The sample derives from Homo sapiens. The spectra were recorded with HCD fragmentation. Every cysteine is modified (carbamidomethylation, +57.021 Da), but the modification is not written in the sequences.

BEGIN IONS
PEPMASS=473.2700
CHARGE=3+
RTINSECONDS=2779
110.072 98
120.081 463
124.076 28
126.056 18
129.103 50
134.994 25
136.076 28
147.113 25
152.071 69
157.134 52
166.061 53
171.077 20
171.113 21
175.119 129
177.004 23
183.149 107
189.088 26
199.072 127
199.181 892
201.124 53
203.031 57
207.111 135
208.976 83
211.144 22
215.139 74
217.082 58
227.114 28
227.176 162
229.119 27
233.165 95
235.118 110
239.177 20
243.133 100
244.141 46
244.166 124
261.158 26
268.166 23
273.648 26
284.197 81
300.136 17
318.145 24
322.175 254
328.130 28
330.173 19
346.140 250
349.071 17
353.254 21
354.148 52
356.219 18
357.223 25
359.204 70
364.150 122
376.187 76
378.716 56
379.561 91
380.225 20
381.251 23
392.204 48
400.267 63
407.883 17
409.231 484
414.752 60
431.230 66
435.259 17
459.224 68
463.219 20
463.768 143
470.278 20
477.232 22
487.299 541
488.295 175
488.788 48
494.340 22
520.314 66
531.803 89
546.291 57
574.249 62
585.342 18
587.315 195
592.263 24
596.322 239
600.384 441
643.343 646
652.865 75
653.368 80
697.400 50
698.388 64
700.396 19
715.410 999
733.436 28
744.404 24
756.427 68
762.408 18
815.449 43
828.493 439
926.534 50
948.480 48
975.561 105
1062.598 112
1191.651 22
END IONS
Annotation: 147.11 (y1+) | 244.17 (y2+) | 400.27 (y3+) | 487.30 (y4+) | 600.38 (y5+) | 715.41 (y6+) | 828.49 (y7+) | 414.75 (y7++) | 975.56 (y8+) | 1062.60 (y9+) | 531.80 (y9++) | 596.32 (y10++) | 652.87 (y11++) | 227.18 (b2+) | 356.22 (b3+) | 129.10 (y1-H2O+) | 697.40 (y6-H2O+) | 698.39 (y6-NH3+) | 587.32 (y10-H2O++) | 199.18 (a2+) | 189.09 (internal ES-CO) | 199.07 (internal ES-H2O) | 201.12 (internal IS) | 215.14 (internal IE-CO) | 217.08 (internal ES) | 229.12 (internal LD) | 233.17 (internal FL-CO) | 243.13 (internal IE) | 244.14 (internal SR) | 261.16 (internal FL) | 346.14 (internal ESF-H2O) | 357.22 (internal ISR) | 364.15 (internal ESF) | 376.19 (internal FLD) | 463.22 (internal SFLD) | 477.23 (internal IESF) | 120.08 (F immonium) | 653.37 (y11++ isotope)
Top hit: LIESFLDISRPK
Confidence: strong, 90%
Next best: nothing close
Modified residues: none
Calculated monoisotopic mass: 1416.7977 Da
Mass error: -6.7 ppm
Matched intensity: 60%
Bonds covered: 11 of 11
Source protein: DNA damage-binding protein 1 (DDB1, Q16531)
Residues: 1093-1104
Species: Homo sapiens
Neutral mass: 1416.788 Da